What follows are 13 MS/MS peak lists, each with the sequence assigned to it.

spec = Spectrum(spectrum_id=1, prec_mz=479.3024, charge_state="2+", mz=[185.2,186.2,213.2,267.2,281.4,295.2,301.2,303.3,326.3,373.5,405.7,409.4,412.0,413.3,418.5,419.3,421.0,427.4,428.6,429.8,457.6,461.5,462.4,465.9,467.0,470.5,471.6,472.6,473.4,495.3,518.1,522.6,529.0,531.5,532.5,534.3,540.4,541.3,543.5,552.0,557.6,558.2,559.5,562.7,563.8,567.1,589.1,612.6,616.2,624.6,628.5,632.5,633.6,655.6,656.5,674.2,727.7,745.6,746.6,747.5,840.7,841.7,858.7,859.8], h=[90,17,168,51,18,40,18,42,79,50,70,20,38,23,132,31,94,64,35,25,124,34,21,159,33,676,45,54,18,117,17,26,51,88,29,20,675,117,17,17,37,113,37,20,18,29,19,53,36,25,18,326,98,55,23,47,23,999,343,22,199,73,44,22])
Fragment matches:
a(2) 185.2
b(2) 213.2
y(3) 303.3
b(3) 326.3
y(4) 418.5
b(8)^2 or y(8)-H2O^2 421.0
b(4) 427.4
precursor-H2O^2 470.5
b(5)-H2O 522.6
y(5) 531.5
y(5) M+1 532.5
b(5) 540.4
b(5) M+1 541.3
y(6) 632.5
y(6) M+1 633.6
b(6) 655.6
b(6) M+1 656.5
y(7)-H2O 727.7
y(7) 745.6
y(7) M+1 746.6
b(8) 840.7
y(8) 858.7
y(8) M+1 859.8
Ranked matches:
1. VLLTLDGKV | 99%
Modifications: none
Theoretical neutral mass: 956.5906 Da
Precursor error: -0.4 ppm
Stretches of unproven order: G7-K8

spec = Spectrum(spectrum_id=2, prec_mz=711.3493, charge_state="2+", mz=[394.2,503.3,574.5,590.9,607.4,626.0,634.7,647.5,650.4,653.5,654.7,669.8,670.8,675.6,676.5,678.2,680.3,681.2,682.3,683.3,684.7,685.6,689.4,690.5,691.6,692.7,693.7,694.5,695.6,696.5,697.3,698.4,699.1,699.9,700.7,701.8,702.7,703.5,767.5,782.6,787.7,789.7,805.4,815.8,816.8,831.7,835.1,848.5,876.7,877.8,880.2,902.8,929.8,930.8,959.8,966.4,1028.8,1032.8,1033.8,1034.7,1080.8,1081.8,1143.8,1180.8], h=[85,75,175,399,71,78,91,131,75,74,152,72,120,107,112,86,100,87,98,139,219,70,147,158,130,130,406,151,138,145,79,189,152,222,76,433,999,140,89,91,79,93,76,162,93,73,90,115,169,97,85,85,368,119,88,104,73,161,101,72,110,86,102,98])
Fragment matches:
b(3) 394.2
y(4) 503.3
y(5) 574.5
b(5) 607.4
y(7) 815.8
y(7) M+1 816.8
b(7)-NH3 831.7
b(7) 848.5
y(8) 929.8
y(8) M+1 930.8
y(9) 1028.8
y(10) 1143.8
Ranked matches:
1. YDDVNLQANLEK | 99%
Modifications: none
Theoretical neutral mass: 1420.6834 Da
Precursor error: +0.4 ppm
Stretches of unproven order: Y1-D2, L6-Q7, N9-K12

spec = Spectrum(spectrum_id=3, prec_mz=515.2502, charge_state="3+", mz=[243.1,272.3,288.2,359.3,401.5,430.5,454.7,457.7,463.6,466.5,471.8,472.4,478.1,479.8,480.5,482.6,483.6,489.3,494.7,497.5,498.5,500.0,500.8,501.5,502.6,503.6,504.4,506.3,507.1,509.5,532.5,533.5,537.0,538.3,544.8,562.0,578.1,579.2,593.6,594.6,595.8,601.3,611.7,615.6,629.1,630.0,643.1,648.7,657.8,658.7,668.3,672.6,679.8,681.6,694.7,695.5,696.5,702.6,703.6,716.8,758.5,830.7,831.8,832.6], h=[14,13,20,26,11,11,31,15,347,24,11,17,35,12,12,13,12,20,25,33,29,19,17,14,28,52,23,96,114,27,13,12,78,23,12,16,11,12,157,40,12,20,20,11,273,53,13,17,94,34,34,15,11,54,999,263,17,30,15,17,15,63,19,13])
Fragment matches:
b(3) 288.2
y(12)^3 463.6
y(9)^2 537.0
y(10)^2 593.6
y(11)^2 629.1
y(12)^2 694.7
Ranked matches:
1. GVMALNMEDGTLHR | 90%
Modifications: none
Theoretical neutral mass: 1542.7283 Da
Precursor error: +0.3 ppm
Stretches of unproven order: G1-V2, N6-R14

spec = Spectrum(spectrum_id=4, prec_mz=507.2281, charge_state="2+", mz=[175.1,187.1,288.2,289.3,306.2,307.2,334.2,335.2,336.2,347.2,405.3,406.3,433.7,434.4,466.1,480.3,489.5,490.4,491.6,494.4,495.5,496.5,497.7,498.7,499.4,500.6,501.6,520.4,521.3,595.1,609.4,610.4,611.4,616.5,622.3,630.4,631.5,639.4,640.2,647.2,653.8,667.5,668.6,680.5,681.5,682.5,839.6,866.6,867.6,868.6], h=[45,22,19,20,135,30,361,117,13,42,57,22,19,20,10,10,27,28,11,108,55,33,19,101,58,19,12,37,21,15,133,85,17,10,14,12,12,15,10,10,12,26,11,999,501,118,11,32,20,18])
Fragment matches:
y(1) 175.1
a(2) 306.2
b(2) 334.2
y(3) 347.2
b(3) 405.3
b(3) M+1 406.3
y(4) 494.4
precursor-H2O^2 498.7
b(4) 520.4
y(5) 609.4
b(5) 667.5
b(5) M+1 668.6
y(6) 680.5
y(6) M+1 681.5
y(7) 866.6
y(7) M+1 867.6
Ranked matches:
1. FWADFGDR | 99%
Modifications: none
Theoretical neutral mass: 1012.4403 Da
Precursor error: +1.3 ppm
Stretches of unproven order: G6-D7

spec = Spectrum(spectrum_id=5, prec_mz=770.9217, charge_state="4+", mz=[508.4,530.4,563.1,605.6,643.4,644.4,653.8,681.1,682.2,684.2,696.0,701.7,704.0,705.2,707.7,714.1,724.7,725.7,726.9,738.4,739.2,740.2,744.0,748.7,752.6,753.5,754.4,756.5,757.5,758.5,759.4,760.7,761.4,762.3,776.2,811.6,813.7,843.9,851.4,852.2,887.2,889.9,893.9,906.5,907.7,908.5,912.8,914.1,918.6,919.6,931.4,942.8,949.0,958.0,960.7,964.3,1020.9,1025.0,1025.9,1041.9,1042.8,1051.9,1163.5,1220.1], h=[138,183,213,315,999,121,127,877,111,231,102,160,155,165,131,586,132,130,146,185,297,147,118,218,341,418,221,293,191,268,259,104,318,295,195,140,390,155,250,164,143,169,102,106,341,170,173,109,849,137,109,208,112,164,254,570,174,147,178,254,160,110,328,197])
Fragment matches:
y(5) 530.4
b(16)^3 605.6
y(6) 643.4
y(6) M+1 644.4
b(18)^3 681.1
b(19)^3 714.1
y(7) 756.5
b(22)^3 813.7
b(15)^2 843.9
b(16)^2 907.7
b(25)^3 918.6
y(9) 942.8
b(17)^2 964.3
b(18)^2 1020.9
y(10) 1041.9
y(10) M+1 1042.8
b(21)^2 1163.5
b(22)^2 1220.1
Ranked matches:
1. HAM[Oxidation]EIIHLLTDANPIQIIVDAIINSGPR | 90%
Modifications: oxidation on M3
Theoretical neutral mass: 3079.6488 Da
Precursor error: +2.9 ppm
Stretches of unproven order: H1-I15, D20-A21, N24-S25, G26-R28

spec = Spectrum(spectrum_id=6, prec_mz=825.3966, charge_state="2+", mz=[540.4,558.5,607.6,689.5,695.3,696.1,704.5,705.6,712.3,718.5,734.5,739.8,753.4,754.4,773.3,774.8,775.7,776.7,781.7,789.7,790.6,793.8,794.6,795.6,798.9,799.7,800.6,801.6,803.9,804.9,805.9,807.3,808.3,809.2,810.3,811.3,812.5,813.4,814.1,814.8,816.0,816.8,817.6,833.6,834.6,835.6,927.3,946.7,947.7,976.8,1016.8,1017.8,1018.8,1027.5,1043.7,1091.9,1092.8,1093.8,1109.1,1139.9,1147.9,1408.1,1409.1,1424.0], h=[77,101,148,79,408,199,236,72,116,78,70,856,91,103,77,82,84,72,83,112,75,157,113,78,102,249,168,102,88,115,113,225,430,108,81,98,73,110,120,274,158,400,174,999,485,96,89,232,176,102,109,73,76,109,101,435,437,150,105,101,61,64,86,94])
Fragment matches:
y(5) 607.6
b(6) 704.5
b(6) M+1 705.6
y(12)^2 712.3
y(6)-H2O 718.5
precursor-H2O^2 816.8
y(7) 833.6
y(7) M+1 834.6
y(8) 946.7
y(8) M+1 947.7
b(9) 1043.7
Ranked matches:
1. VQEM[Oxidation]EALPEGFVER | 90%
Modifications: oxidation on M4
Theoretical neutral mass: 1648.7767 Da
Precursor error: +1.2 ppm
Stretches of unproven order: V1-Q2, E3-A6, P8-E9, G10-R14

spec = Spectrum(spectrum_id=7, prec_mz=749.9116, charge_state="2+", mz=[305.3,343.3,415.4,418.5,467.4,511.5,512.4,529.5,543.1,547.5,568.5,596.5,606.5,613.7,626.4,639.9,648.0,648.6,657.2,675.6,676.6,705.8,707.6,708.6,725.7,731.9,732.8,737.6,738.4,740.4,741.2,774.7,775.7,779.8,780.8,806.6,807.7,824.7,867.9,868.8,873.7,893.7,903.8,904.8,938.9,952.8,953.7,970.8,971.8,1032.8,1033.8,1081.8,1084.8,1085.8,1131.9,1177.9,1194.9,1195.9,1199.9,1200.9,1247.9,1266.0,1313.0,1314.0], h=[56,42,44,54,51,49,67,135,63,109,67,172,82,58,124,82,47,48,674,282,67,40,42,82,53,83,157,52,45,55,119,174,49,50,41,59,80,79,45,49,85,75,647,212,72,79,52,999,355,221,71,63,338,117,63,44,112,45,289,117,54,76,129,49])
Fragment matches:
y(3) 305.3
b(4) 415.4
y(4) 418.5
b(5)-H2O 511.5
b(5)-NH3 512.4
b(5) 529.5
y(10)^2 543.1
y(5) 547.5
b(6) 626.4
y(12)^2 657.2
y(6) 675.6
y(6) M+1 676.6
b(7)-H2O 707.6
b(7)-NH3 708.6
b(7) 725.7
precursor-H2O^2 741.2
y(7) 774.7
y(7) M+1 775.7
b(8)-H2O 806.6
b(8)-NH3 807.7
b(8) 824.7
y(8) 873.7
y(9) 970.8
y(9) M+1 971.8
b(10) 1081.8
y(10) 1084.8
y(10) M+1 1085.8
b(11)-NH3 1177.9
b(11) 1194.9
b(11) M+1 1195.9
y(11) 1199.9
y(11) M+1 1200.9
b(12)-H2O 1247.9
b(12) 1266.0
y(12) 1313.0
y(12) M+1 1314.0
Ranked matches:
1. SVLDNPVVQELASK | 99%
Modifications: none
Theoretical neutral mass: 1497.8039 Da
Precursor error: +3.2 ppm
Stretches of unproven order: S1-V2, S13-K14

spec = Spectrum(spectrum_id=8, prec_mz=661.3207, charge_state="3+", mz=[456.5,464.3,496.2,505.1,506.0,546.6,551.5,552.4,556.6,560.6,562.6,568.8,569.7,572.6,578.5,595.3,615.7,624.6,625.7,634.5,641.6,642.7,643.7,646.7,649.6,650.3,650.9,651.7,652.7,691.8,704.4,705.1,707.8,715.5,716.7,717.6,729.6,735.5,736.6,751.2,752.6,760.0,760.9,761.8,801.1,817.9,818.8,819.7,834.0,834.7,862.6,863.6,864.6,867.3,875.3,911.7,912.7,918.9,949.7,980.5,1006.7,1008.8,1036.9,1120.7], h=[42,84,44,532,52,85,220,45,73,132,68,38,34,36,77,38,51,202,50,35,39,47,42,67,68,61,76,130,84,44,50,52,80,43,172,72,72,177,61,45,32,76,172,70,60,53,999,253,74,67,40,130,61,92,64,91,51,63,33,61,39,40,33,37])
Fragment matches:
y(4) 464.3
y(5) or b(10)-H2O^2 551.5
b(10)^2 560.6
b(11)^2 624.6
y(12)^2 634.5
b(13)-H2O^2 707.8
b(6) 715.5
b(13)^2 716.7
y(7) 735.5
y(7) M+1 736.6
b(7) 862.6
y(8) 863.6
y(8) M+1 864.6
b(8) 949.7
b(9) 1006.7
y(11) 1120.7
Ranked matches:
1. ERQDSVFSGLQAISDDSK | 99%
Modifications: none
Theoretical neutral mass: 1980.9389 Da
Precursor error: +0.7 ppm
Stretches of unproven order: E1-V6, A12-I13, D15-K18

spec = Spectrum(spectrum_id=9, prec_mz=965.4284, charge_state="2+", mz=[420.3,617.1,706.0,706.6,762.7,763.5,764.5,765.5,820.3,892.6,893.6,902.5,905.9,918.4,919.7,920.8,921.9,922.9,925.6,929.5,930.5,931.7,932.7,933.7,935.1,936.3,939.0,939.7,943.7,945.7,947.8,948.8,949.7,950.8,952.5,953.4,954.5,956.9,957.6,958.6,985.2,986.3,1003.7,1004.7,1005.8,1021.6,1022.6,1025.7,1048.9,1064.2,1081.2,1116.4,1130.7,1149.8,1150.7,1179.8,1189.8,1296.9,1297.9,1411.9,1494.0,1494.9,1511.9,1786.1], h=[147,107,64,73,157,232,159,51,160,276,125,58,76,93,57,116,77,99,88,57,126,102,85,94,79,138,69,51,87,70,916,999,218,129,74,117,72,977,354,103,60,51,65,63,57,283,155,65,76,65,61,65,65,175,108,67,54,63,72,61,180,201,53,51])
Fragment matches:
y(4) 420.3
y(12)^2 706.0
y(13)^2 762.7
y(7) or b(6)-H2O 763.5
y(14)^2 820.3
y(8) or b(7)-NH3 892.6
precursor-H2O^2 956.9
y(9) 1021.6
y(9) M+1 1022.6
y(10) or b(9)-H2O 1149.8
Ranked matches:
1. QYDLNFKEENNDGSEK | 99%
Modifications: none
Theoretical neutral mass: 1928.8388 Da
Precursor error: +1.8 ppm
Stretches of unproven order: Q1-Y2, N5-K7, E8-D12, G13-K16

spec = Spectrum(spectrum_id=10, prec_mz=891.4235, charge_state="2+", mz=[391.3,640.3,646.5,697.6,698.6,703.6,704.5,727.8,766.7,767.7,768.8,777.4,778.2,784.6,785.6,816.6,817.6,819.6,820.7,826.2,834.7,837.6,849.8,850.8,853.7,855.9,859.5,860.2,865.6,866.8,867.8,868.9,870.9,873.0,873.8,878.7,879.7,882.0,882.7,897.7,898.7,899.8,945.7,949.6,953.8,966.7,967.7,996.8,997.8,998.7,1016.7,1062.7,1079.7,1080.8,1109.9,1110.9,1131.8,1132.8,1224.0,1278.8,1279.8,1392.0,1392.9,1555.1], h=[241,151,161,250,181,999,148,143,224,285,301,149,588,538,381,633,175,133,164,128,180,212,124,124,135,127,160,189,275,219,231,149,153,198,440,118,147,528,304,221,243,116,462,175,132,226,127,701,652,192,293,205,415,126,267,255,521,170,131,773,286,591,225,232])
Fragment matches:
b(3) 391.3
y(6) 646.5
y(7) 703.6
y(7) M+1 704.5
b(6) 766.7
y(14)^2 778.2
y(8) 816.6
y(8) M+1 817.6
b(7)-H2O 819.6
b(7)-NH3 820.7
y(15)^2 834.7
b(7) 837.6
precursor-H2O^2 882.0
y(9) 945.7
b(8)-NH3 949.6
b(8) 966.7
b(8) M+1 967.7
y(10) 1016.7
b(9)-NH3 1062.7
b(9) 1079.7
b(9) M+1 1080.8
y(11) 1131.8
y(11) M+1 1132.8
y(12) 1278.8
y(12) M+1 1279.8
y(13) 1392.0
y(13) M+1 1392.9
Ranked matches:
1. NLYIM[Oxidation]DAELGEDGGIR | 99%
Modifications: oxidation on M5
Theoretical neutral mass: 1780.8302 Da
Precursor error: +1.3 ppm
Stretches of unproven order: E11-R16

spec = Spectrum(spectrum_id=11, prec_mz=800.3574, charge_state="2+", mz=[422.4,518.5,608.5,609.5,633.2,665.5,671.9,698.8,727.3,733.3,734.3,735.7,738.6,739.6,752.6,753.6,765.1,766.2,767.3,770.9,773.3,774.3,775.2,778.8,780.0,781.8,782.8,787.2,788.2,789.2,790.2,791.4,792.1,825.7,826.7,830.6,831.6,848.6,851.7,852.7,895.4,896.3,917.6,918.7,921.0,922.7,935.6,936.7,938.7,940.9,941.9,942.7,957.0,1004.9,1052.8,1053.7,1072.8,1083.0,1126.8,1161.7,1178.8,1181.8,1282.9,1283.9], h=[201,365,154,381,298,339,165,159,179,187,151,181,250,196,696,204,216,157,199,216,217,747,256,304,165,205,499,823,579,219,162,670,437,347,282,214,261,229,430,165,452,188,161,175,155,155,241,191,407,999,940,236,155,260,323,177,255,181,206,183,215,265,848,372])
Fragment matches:
y(3) 422.4
y(4) 608.5
y(5) 665.5
y(6) 752.6
y(6) M+1 753.6
precursor-H2O^2 791.4
b(6)-H2O 830.6
b(6)-NH3 831.6
b(6) 848.6
b(7)-H2O 917.6
b(7) 935.6
y(7) 938.7
y(8) 1052.8
y(8) M+1 1053.7
b(9)-NH3 1161.7
b(9) 1178.8
y(9) 1181.8
y(10) 1282.9
y(10) M+1 1283.9
Ranked matches:
1. MWTENWSGWFQK | 99%
Modifications: none
Theoretical neutral mass: 1598.6976 Da
Precursor error: +1.6 ppm
Stretches of unproven order: M1-W2, F10-K12

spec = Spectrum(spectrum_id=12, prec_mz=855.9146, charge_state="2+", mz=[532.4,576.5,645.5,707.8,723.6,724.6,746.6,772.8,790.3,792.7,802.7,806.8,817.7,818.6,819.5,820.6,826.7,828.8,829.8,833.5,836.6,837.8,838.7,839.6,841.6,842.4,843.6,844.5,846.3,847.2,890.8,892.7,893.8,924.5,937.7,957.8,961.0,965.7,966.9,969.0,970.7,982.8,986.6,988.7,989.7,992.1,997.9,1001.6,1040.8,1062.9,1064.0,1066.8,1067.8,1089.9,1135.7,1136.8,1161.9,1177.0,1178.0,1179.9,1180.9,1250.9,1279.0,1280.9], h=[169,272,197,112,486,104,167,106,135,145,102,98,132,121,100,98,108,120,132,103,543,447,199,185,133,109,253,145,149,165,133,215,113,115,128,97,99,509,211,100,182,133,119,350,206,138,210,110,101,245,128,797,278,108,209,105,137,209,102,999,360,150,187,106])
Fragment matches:
b(5) 532.4
y(6) 576.5
b(6) 645.5
y(7) 723.6
y(7) M+1 724.6
b(7) 746.6
y(8) 836.6
precursor-H2O^2 847.2
y(9) 965.7
y(9) M+1 966.9
b(9)-H2O 970.7
b(9) 988.7
b(9) M+1 989.7
y(10) 1066.8
y(10) M+1 1067.8
b(10) 1135.7
b(10) M+1 1136.8
y(11) 1179.9
y(11) M+1 1180.9
y(12) 1279.0
Ranked matches:
1. GEDMVLTELFDGGSLK | 99%
Modifications: none
Theoretical neutral mass: 1709.8182 Da
Precursor error: -2.1 ppm
Stretches of unproven order: G1-M4, D11-K16

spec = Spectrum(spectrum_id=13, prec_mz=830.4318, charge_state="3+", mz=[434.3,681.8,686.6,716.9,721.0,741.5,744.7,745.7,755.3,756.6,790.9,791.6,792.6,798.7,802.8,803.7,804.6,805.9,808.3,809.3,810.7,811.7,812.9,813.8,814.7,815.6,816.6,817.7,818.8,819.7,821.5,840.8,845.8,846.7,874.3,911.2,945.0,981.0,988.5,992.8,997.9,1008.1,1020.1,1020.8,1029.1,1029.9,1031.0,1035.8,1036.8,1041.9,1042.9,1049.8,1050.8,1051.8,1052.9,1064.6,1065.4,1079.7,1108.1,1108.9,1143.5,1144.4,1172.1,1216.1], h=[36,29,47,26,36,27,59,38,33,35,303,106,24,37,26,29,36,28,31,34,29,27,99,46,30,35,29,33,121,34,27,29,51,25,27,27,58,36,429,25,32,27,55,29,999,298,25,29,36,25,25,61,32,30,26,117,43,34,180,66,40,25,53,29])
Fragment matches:
b(5) 434.3
y(7) 744.7
y(8) 845.8
y(8) M+1 846.7
y(9) 992.8
b(11) 1036.8
y(10) 1049.8
y(10) M+1 1050.8
y(20)^2 1064.6
Ranked matches:
1. FGASAPAGTLYKEFGFTVDNVVAK | 90%
Modifications: none
Theoretical neutral mass: 2488.2638 Da
Precursor error: +3.9 ppm
Stretches of unproven order: F1-S4, P6-Y11, K12-F14, V18-K24

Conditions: Organism: Selaginella moellendorffii. Enzyme used for proteolysis: trypsin. The experiment used Orbitrap Fusion Lumos as its mass spectrometer. The fragment scans are low resolution (about ±0.5 m/z).